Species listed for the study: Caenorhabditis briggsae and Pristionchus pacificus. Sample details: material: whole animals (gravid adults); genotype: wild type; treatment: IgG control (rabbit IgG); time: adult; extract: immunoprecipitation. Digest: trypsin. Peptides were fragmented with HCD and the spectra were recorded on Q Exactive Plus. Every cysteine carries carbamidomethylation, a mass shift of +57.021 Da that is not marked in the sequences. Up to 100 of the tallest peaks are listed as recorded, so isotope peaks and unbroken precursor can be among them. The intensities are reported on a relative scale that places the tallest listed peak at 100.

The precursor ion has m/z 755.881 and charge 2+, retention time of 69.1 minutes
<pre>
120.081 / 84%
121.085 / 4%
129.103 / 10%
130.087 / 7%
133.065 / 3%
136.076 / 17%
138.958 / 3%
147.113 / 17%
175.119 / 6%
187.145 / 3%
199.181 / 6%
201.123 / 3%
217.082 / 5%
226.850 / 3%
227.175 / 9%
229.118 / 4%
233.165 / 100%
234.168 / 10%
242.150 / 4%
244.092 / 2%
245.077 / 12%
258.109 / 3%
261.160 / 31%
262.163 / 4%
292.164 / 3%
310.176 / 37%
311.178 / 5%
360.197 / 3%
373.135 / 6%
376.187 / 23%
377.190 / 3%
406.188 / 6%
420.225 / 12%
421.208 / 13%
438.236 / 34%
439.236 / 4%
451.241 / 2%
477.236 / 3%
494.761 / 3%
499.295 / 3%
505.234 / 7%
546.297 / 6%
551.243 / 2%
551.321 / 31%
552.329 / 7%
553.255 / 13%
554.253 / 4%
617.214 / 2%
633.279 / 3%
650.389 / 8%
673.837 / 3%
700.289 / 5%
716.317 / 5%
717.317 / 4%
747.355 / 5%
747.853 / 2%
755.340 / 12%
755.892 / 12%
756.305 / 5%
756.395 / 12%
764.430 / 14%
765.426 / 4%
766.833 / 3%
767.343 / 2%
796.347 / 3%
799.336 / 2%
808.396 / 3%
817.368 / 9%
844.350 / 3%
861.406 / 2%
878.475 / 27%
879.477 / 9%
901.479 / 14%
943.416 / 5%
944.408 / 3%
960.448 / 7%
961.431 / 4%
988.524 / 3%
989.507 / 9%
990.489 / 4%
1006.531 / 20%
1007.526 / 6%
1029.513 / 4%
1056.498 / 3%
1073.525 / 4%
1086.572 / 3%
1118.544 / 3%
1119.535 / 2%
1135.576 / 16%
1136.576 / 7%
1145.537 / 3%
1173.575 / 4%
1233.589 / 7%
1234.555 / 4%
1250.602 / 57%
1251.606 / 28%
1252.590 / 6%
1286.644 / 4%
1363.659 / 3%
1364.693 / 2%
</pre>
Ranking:
  FLDEQNNVIQYK [firm]
Modified residues: none
Chemical formula: C68H103N17O22
Matched intensity: 76%
Organism: Pristionchus pacificus
Order taken from the database: F1-L2
Assigned peaks: 120.08 [immonium F]; 121.09 [immonium F+i]; 129.10 [y1-H2O]; 130.09 [y1-NH3]; 136.08 [immonium Y]; 147.11 [y1]; 201.12 [LD-CO internal]; 217.08 [DE-CO internal]; 229.12 [LD internal]; 233.17 [a2]; 234.17 [a2+i]; 242.15 [IQ internal]; 245.08 [DE internal]; 258.11 [EQ internal]; 261.16 [b2]; 262.16 [b2+i]; 292.16 [y2-H2O]; 310.18 [y2]; 311.18 [y2+i]; 373.14 [DEQ internal]; 376.19 [b3]; 377.19 [b3+i]; 420.23 [y3-H2O]; 421.21 [y3-NH3]; 438.24 [y3]; 439.24 [y3+i]; 477.24 [a4]; 505.23 [b4]; 551.32 [y4]; 552.33 [y4+i]; 650.39 [y5]; 673.84 [y11-NH3(2+)]; 764.43 [y6]; 765.43 [y6+i]; 844.35 [b7-NH3]; 878.48 [y7]; 879.48 [y7+i]; 943.42 [b8-NH3]; 960.45 [b8]; 989.51 [y8-NH3]; 1006.53 [y8]; 1007.53 [y8+i]; 1056.50 [b9-NH3]; 1073.53 [b9]; 1118.54 [y9-NH3]; 1135.58 [y9]; 1136.58 [y9+i]; 1250.60 [y10]; 1251.61 [y10+i]